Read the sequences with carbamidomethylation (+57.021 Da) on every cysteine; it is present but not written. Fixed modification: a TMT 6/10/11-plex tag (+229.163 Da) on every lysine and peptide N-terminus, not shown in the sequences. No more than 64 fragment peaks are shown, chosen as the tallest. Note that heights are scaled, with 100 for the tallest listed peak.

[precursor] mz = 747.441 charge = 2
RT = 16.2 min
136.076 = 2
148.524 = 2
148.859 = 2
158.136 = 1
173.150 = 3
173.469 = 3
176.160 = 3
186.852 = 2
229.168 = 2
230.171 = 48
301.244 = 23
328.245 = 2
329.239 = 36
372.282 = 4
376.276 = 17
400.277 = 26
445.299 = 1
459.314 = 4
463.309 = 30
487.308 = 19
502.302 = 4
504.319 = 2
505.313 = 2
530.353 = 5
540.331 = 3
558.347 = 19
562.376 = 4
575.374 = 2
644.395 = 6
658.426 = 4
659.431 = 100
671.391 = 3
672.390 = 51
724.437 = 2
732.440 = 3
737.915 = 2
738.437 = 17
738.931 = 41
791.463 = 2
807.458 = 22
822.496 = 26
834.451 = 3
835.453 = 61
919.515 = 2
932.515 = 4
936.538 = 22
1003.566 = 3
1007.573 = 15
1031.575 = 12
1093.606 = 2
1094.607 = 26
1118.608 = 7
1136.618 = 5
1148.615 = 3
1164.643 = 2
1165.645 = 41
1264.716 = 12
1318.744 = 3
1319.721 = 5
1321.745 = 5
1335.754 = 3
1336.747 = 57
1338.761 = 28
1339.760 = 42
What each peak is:
376.276: y1+
463.309: y2+
562.376: y3+
659.431: y4+
822.496: y5+
936.538: y6+
1007.573: y7+
1094.607: y8+
1165.645: y9+
329.239: b1+
400.277: b2+
487.308: b3+
558.347: b4+
672.390: b5+
835.453: b6+
932.515: b7+
1031.575: b8+
1118.608: b9+
445.299: y2-H2O+
919.515: y6-NH3+
1148.615: y9-NH3+
540.331: b4-H2O+
301.244: a1+
372.282: a2+
459.314: a3+
530.353: a4+
644.395: a5+
807.458: a6+
738.437: p-H2O++
738.931: p-NH3++
136.076: immonium Y
230.171: tag ion
Suggested sequence: VASANYPVSK
Confidence: 99%
Formula: C62[13C]8H114N14[15N]2O19
Monoisotopic mass: 1492.8655 Da
Bond coverage: 9 of 9
Species: Chlamydomonas reinhardtii
Neutral mass: 1492.867 Da
Cleavage: one end was not made by the enzyme

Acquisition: The biological material was derived from Chlamydomonas reinhardtii. Conditions of this sample: material: extracellular vesicles from culture medium. Enzyme used for proteolysis: trypsin. Fragmentation by HCD; spectra measured on Orbitrap Fusion.